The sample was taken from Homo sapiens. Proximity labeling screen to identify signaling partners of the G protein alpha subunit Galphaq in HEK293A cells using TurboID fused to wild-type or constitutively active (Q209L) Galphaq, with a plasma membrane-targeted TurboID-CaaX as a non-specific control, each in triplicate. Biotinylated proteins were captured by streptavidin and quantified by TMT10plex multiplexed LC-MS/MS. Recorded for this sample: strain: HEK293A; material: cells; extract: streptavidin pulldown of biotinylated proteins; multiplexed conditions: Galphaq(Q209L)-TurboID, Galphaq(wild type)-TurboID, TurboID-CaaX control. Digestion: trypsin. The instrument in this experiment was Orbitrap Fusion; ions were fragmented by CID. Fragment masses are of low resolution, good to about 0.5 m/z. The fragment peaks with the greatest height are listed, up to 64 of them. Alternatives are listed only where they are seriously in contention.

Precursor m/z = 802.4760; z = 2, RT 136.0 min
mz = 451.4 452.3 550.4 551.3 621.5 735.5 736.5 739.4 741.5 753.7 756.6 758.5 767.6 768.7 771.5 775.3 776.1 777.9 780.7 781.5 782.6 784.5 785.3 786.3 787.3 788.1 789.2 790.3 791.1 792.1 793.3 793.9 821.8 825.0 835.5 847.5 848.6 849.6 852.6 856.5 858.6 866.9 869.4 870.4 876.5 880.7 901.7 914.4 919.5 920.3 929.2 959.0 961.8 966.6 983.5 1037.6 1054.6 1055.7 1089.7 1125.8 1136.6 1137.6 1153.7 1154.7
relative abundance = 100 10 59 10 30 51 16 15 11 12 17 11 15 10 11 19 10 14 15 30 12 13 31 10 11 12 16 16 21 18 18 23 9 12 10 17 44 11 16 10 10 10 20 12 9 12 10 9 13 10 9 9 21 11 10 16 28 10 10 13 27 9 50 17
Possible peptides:
1. TGELNQLLNAVK[+304.2071], probability 0.99
Formula: C64[13C]7H123N17[15N]2O22 | Error: +6.8 ppm | Matched intensity: 49% | Cleavages seen: 7 of 11 | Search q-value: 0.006 | Protein match: Thyroid receptor-interacting protein 11 (TRIP11, Q15643) | Organism: Homo sapiens | Order not shown by the fragments: T1-N5
Fragment matches: 451.4 y1; 550.4 y2; 621.5 y3; 735.5 y4; 848.6 y5; 961.8 y6; 1089.7 y7; 983.5 b9; 1054.6 b10; 1153.7 b11; 739.4 b7-NH3; 852.6 b8-NH3; 1037.6 b10-NH3; 1136.6 b11-NH3; 452.3 y1 13C; 551.3 y2 13C; 736.5 y4 13C; 849.6 y5 13C; 1055.7 b10 13C; 1137.6 b11-NH3 13C; 1154.7 b11 13C